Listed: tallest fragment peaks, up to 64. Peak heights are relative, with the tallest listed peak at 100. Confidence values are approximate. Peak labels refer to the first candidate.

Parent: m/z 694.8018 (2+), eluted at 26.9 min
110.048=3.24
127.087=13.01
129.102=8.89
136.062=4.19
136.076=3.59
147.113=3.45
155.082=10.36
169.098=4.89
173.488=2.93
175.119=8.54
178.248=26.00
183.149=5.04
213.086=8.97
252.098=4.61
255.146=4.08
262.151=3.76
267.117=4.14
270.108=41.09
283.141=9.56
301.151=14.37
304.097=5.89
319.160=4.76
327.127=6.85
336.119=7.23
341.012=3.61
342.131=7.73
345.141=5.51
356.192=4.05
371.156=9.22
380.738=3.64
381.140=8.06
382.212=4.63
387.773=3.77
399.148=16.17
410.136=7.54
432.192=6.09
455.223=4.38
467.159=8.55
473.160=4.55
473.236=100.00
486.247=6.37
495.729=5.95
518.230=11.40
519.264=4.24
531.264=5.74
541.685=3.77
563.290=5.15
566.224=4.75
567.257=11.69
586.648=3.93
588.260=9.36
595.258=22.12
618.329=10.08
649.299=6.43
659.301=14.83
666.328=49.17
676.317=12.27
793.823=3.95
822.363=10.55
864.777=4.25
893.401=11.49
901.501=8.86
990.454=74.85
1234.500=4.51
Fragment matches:
- 127.087: a2
- 129.102: y1-H2O
- 136.076: imm Y
- 147.113: y1
- 155.082: b2
- 169.098: int(PA)
- 213.086: int(PD)
- 252.098: b3-H2O
- 270.108: b3
- 301.151: y3-H2O
- 319.160: y3
- 327.127: int(DPGG)
- 342.131: int(PDE)
- 371.156: a4
- 381.140: b4-H2O
- 399.148: b4
- 455.223: y5-H2O
- 473.236: y5
- 495.729: y10^2
- 588.260: y6
- 659.301: y7
- 822.363: y8
- 893.401: y9
- 990.454: y10
Possible identities:
1) GPDEPAYADPGGDK, probability 99%
Modified residues: none
Theoretical neutral mass: 1387.5892 Da
Mass error: -0.1 ppm
Matched intensity: 56%
Observed mass: 1387.589 Da
Residues whose order the peaks leave open: G1-P2, P10-G11, G12-D13

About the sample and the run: The material is from Moorella thermoacetica ATCC 39073. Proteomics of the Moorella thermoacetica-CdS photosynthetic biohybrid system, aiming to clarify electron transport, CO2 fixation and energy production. The sample: strain: ATCC 39073. Enzyme used for proteolysis: trypsin. Acquired on Orbitrap Fusion Lumos with HCD.